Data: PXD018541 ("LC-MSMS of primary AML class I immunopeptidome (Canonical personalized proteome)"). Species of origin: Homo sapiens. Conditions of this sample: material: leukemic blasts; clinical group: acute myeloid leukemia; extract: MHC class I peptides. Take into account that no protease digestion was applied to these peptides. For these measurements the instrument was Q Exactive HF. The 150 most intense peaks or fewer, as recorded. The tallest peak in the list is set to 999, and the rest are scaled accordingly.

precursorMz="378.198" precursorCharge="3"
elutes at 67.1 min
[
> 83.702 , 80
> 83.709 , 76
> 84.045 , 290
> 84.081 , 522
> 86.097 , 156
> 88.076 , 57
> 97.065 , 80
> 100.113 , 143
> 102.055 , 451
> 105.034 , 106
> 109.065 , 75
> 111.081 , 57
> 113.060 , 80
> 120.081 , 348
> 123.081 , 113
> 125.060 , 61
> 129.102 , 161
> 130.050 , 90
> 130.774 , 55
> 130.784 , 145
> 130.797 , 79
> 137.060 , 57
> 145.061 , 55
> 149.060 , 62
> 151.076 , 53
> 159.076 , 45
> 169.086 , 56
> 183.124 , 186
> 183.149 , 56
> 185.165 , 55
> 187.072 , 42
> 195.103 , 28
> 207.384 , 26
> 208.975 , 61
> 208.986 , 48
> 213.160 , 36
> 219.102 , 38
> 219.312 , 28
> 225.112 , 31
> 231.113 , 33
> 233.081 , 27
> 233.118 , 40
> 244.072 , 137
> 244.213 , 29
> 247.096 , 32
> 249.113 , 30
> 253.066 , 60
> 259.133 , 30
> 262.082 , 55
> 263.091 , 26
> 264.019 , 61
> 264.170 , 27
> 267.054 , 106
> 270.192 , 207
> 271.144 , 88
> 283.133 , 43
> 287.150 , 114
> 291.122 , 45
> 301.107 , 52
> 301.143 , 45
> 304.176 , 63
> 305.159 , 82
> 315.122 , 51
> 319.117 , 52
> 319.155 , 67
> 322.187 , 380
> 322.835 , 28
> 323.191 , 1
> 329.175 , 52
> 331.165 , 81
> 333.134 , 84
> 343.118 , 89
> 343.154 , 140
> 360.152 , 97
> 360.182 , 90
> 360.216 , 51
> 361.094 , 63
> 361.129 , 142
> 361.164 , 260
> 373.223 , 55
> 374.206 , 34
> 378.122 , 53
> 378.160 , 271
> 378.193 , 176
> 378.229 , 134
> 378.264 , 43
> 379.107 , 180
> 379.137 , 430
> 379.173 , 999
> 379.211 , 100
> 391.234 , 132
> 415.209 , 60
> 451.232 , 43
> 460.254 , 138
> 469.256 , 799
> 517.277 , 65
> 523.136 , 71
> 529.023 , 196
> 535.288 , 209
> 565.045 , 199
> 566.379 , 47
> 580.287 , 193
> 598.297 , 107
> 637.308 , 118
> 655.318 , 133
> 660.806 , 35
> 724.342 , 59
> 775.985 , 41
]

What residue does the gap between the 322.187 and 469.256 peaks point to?
Peak-to-peak difference 147.069; matches phenylalanine (F), residue mass 147.068.

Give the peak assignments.
322.187 y2 +RF, 469.256 y3 +F, 598.297 y4 +E, 655.318 y5 +G, 391.234 b3 +KYV, 535.288 b5 +SG, 304.176 y2-H2O, 305.159 y2-NH3, 580.287 y4-H2O, 637.308 y5-H2O, 319.155 y5-H2O(2+), 724.342 y6-H2O, 373.223 b3-H2O, 374.206 b3-NH3, 460.254 b4-H2O, 517.277 b5-H2O, 264.170 a2, 84.045 immonium E-H2O, 84.081 immonium K-NH3, 102.055 immonium E, 120.081 immonium F, 323.191 y2 13C

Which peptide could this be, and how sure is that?
KYVSGEFRF, 99%

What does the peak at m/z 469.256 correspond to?
The peak at m/z 469.256 comes from y3, that is, the last 3 residues (FRF), charge 1+.